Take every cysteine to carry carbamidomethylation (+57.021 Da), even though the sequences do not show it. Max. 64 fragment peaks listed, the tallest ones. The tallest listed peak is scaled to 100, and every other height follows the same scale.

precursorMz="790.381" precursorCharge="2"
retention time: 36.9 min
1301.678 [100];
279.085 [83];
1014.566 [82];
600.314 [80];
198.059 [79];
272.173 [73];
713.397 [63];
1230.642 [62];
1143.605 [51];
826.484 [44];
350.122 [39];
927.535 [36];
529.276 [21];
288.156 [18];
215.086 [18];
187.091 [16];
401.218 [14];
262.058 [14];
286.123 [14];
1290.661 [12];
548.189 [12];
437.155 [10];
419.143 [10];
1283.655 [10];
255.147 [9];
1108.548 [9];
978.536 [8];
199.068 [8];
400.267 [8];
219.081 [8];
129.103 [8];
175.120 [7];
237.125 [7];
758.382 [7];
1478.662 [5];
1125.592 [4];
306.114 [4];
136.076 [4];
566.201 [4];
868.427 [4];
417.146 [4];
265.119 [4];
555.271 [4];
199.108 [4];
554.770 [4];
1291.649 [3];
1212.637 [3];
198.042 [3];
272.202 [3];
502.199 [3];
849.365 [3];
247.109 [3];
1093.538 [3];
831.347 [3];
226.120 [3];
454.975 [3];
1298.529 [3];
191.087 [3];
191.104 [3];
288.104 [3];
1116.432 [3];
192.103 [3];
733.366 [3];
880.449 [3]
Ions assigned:
| m/z | ion |
|---|---|
| 175.120 | y1 |
| 272.173 | y2 |
| 401.218 | y3 |
| 529.276 | y4 |
| 600.314 | y5 |
| 713.397 | y6 |
| 826.484 | y7 |
| 927.535 | y8 |
| 1014.566 | y9 |
| 1143.605 | y10 |
| 1230.642 | y11 |
| 1301.678 | y12 |
| 279.085 | b2 |
| 350.122 | b3 |
| 437.155 | b4 |
| 566.201 | b5 |
| 255.147 | y2-NH3 |
| 1125.592 | y10-H2O |
| 1212.637 | y11-H2O |
| 215.086 | b2-CH4SO |
| 286.123 | b3-CH4SO |
| 419.143 | b4-H2O |
| 502.199 | b5-CH4SO |
| 548.189 | b5-H2O |
| 758.382 | p-CH4SO++ |
| 191.087 | internal-M(ox)A-CO |
| 219.081 | internal-M(ox)A |
| 288.104 | internal-M(ox)AS-H2O |
| 306.114 | internal-M(ox)AS |
Suggested sequence: MM(ox)ASESTLLAQEPR
Probability: 0.80
Runners-up: M(ox)MASESTLLAQEPR, 0.20
The peaks do not settle the modification site.
Protein match: Isoleucine--tRNA ligase, mitochondrial (IARS2, Q9NSE4) | Location: 934-947 | Taxon: Homo sapiens | Neutral mass: 1578.747 Da

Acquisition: In terms of species, the sample is from Homo sapiens. Tandem mass spectra were obtained by HCD.